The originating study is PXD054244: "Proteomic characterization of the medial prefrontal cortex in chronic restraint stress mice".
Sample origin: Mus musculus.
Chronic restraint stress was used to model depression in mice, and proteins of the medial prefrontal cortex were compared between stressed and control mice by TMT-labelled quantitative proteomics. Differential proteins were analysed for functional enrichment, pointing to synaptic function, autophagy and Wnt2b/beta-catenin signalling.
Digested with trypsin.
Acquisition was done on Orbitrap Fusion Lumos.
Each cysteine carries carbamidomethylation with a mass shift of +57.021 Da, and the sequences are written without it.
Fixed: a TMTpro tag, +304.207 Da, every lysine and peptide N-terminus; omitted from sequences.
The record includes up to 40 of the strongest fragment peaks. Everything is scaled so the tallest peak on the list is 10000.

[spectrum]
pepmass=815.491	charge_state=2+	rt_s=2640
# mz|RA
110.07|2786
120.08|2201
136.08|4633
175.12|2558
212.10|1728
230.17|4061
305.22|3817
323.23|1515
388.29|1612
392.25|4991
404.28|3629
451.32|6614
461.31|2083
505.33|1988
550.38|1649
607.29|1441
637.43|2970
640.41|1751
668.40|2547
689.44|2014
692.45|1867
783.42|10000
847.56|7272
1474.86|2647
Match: SIYDPLSVK
Conf.: very strong
Calculated monoisotopic mass: 1628.9635 Da | Explained intensity: 62% | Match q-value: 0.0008 | Order not fixed by the main ion series: P5-L6
Assigned peaks:
- 136.08: imm(Y)
- 305.22: intact tag
- 392.25: b1
- 451.32: y1
- 505.33: b2
- 550.38: y2
- 637.43: y3
- 640.41: a3
- 668.40: b3
- 783.42: b4
- 847.56: y5